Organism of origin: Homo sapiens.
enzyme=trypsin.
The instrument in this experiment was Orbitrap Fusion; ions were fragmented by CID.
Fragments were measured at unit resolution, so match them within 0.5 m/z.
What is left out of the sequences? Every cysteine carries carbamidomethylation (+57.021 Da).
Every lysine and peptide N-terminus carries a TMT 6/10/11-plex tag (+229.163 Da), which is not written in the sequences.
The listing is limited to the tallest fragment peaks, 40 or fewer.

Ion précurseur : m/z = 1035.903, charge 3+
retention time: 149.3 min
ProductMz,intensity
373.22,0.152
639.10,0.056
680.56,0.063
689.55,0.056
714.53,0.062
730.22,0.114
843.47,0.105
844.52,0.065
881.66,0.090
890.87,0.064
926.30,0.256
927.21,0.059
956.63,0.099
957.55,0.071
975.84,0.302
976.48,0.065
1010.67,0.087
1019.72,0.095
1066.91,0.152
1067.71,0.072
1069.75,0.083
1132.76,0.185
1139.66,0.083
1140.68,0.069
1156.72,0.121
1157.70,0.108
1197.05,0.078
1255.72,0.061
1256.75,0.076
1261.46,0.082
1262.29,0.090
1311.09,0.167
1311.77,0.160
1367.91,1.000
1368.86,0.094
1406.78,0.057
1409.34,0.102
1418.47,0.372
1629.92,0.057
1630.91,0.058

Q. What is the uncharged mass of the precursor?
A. Subtract 1.00728 from the m/z and multiply the result by 3: 3104.687 Da.

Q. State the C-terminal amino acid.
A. R, arginine.

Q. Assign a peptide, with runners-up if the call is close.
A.
1. VLETPQEIHTVSSEAVSLLEEVITPR (prob. 99%)

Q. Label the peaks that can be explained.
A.
ion	m/z
y3	373.22
y6	714.53
y7	843.47
y8	956.63
y9	1069.75
y10	1156.72
y11	1255.72
y15	1629.92
b8	1139.66
b9^2	639.10
b10^2	689.55
b15^2	926.30
b16^2	975.84
b21^2	1261.46
b22^2	1311.09
b14-H2O^2	881.66
b18-H2O^2 or b18-NH3^2	1066.91
y7 isotope	844.52
y8 isotope	957.55
b8 isotope	1140.68
y10 isotope	1157.70
y15 isotope	1630.91